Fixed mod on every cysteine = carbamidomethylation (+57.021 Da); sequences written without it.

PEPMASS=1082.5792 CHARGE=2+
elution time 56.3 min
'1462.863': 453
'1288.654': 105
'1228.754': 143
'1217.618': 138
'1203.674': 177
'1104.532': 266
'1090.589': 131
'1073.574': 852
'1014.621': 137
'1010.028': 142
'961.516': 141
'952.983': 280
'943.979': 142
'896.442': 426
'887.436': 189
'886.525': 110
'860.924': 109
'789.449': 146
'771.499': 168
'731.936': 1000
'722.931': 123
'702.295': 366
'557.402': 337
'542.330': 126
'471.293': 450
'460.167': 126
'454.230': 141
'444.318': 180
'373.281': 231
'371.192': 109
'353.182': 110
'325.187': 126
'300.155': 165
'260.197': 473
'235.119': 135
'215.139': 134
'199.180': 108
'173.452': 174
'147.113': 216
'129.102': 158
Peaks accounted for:
147.113 → y1 +K
260.197 → y2 +I
373.281 → y3 +I
444.318 → y4 +A
557.402 → y5 +L
771.499 → y7 +VD
886.525 → y8 +D
1014.621 → y9 +K
1228.754 → y11 +TL
1462.863 → y13 +PH
731.936 → y13++
789.449 → y14++ +D
961.516 → y18++
300.155 → b3 +ELG
371.192 → b4 +A
702.295 → b7 +TDD
860.924 → b16++
896.442 → b17++ +A
952.983 → b18++ +I
129.102 → y1-H2O
722.931 → y13-H2O++
353.182 → b4-H2O
454.230 → b5-H2O
887.436 → b17-H2O++
943.979 → b18-H2O++
215.139 → a2
1073.574 → p-H2O++
235.119 → int PH
Match: ELGATDDPHTLKDVDLAIIK
P(correct): 99%
Not ruled out: none
PTMs: none
Elemental formula: C95H158N24O33
Error: +0.7 ppm
Bonds covered: 14 of 19
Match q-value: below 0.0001
Source protein: Lactate utilization protein C (SMUL_1035, A0AA86AKL3)
Measured neutral mass: 2163.144 Da
Stretches of unproven order: E1-L2, T5-D6, P8-H9, T10-L11, V14-D15

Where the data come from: Species in the dataset: Sulfurospirillum multivorans and Sulfurospirillum cavolei NBRC 109482. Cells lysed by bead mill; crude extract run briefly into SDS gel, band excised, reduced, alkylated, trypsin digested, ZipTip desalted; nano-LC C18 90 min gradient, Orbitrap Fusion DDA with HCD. Recorded for this sample: material: cells; extract: crude extract, short SDS gel cleanup. The digest was prepared with trypsin. Which instrument and fragmentation? Orbitrap Fusion and HCD.